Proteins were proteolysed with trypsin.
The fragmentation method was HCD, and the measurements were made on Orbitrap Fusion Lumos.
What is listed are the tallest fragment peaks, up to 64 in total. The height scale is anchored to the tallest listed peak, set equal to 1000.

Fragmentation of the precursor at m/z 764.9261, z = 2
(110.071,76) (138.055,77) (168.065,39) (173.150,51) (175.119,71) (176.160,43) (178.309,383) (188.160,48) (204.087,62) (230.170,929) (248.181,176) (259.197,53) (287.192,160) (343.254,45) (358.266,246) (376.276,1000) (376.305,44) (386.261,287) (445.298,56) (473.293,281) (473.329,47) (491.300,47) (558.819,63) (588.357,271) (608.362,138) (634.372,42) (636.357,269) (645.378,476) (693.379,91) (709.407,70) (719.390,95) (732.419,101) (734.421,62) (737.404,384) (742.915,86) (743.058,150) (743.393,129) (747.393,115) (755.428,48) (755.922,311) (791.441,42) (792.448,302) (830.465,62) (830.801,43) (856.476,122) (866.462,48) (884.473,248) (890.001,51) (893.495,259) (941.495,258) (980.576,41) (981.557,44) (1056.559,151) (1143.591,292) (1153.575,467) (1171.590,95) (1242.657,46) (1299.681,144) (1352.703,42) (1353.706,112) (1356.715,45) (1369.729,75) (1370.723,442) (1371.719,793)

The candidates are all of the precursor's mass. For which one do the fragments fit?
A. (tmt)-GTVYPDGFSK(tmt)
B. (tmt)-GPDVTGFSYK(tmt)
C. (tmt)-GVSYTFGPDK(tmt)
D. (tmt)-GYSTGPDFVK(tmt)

Option C.

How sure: near certain, 99%
Interpreted peaks: 376.276 -> y1, 230.170 -> tag ion, 645.378 -> y4, 1153.575 -> b9, 737.404 -> b5, 755.922 -> parent-18^2+, 792.448 -> y5, 1143.591 -> y8, 386.261 -> b2, 473.293 -> b3, 588.357 -> y3, 636.357 -> b4, 893.495 -> y6, 941.495 -> b7, 884.473 -> b6, 358.266 -> a2, 287.192 -> b1, 1056.559 -> y7, 608.362 -> a4, 856.476 -> a6, 719.390 -> b5-18, 709.407 -> a5, 445.298 -> a3, 259.197 -> a1, 866.462 -> b6-18, 491.300 -> y2, 1242.657 -> y9